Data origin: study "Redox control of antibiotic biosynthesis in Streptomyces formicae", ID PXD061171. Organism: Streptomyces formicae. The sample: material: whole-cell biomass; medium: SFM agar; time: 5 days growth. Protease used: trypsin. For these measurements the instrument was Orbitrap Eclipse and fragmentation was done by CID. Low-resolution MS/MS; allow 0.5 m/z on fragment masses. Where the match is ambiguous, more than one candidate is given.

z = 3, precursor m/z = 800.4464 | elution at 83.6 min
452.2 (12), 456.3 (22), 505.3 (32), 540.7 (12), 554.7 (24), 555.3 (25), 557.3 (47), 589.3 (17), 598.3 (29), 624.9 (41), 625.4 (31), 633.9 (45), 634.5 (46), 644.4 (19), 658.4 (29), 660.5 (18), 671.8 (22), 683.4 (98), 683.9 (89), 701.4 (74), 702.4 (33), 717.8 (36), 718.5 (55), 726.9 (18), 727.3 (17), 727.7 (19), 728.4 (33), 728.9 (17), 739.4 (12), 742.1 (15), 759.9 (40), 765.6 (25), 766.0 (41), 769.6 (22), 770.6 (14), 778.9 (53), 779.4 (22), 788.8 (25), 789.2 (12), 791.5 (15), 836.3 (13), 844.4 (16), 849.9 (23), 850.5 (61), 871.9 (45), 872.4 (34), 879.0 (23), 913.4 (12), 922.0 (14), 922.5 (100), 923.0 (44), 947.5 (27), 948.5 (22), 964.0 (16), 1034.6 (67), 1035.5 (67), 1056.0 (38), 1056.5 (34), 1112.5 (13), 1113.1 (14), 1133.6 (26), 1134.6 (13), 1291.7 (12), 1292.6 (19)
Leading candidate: [TMTpro]-LLEHPDVSAVSFVGSTPIAR
How sure: confident
Formula: C102[13C]7H176N26[15N]2O32
Mass error: -0.3 ppm
Matched intensity: 40%
Backbone bonds with an ion: 12 of 19
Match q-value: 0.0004
Protein match: methylmalonate-semialdehyde dehydrogenase (CoA acylating) (KY5_2882c, A0A291Q7Y1)
Residues: 213-232
Measured neutral mass: 2398.317 Da
Identified fragments:
  456.3 y4
  505.3 b6^2
  554.7 b7^2
  557.3 y5
  598.3 b8^2
  633.9 b9^2
  644.4 y6
  660.5 b3
  683.4 b10^2
  701.4 y7
  702.4 y7+i
  726.9 b11^2
  779.4 b4-H2O
  791.5 b12-H2O^2
  849.9 b13^2
  879.0 b14^2
  922.5 b15^2
  947.5 y9
  1034.6 y10
  1113.1 b19^2
  1133.6 y11
  1134.6 y11+i
  1291.7 y13